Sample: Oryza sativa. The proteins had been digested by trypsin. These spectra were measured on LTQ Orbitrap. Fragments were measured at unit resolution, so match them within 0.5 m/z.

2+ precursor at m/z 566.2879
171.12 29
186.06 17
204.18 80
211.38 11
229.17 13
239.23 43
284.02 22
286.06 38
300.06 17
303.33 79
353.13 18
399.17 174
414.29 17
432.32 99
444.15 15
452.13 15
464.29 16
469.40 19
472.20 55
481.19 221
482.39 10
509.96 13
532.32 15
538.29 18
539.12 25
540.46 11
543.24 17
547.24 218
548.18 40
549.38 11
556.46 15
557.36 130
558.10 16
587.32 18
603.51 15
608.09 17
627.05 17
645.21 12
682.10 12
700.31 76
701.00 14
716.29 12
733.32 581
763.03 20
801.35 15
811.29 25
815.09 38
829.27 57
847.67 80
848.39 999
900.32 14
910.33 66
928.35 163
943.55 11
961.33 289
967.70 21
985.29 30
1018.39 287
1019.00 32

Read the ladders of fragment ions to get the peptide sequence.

Precursor record: m/z 566.2879 | charge 2+ | neutral mass 1130.561 Da.

Start at 19.018 (water plus a proton) and follow the y series from the C-terminus:
y2 204.18: +185.16 = a mass that would fit A + N, or G + K/Q
y3 303.33: +99.15 = V
y4 432.32: +128.99 = E
y5 547.24: +114.92 = D
y6 733.32: +186.08 = W
y7 848.39: +115.07 = D
y8 961.33: +112.94 = L/I
y9 1018.39: +57.06 = G
Subtract the last y ion from the whole peptide (MH+): 113.18 = L/I

For the b series, read from the N-terminus and start from a proton (1.007):
b2 171.12: +170.11 = a mass that would fit A + V, or G + L/I
b3 284.02: +112.90 = L/I
b4 399.17: +115.15 = D
b6 700.31: +301.14 = a mass that would fit D + W
b7 829.27: +128.96 = E
b8 928.35: +99.08 = V
b9 985.29: +56.94 = G
The whole peptide (MH+ - H2O) lies 128.27 above the last b ion, matching K/Q

The match is the peptide LGIDWDEVGK. Its calculated mass is 1130.561 Da. The ladders do not distinguish L from I or K from Q.

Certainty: 99%
Peak labels: y2 +GK = 204.18, y3 +V = 303.33, y4 +E = 432.32, y5 +D = 547.24, y6 +W = 733.32, y7 +D = 848.39, y8 +I = 961.33, y8^2+ = 481.19, y9 +G = 1018.39, b2 +LG = 171.12, b3 +I = 284.02, b4 +D = 399.17, b6 +WD = 700.31, b7 +E = 829.27, b8 +V = 928.35, b9 +G = 985.29, y3-NH3 = 286.06, y8-H2O^2+ = 472.20, b7-H2O = 811.29, b8-H2O = 910.33, precursor-H2O^2+ = 557.36, y5 isotope = 548.18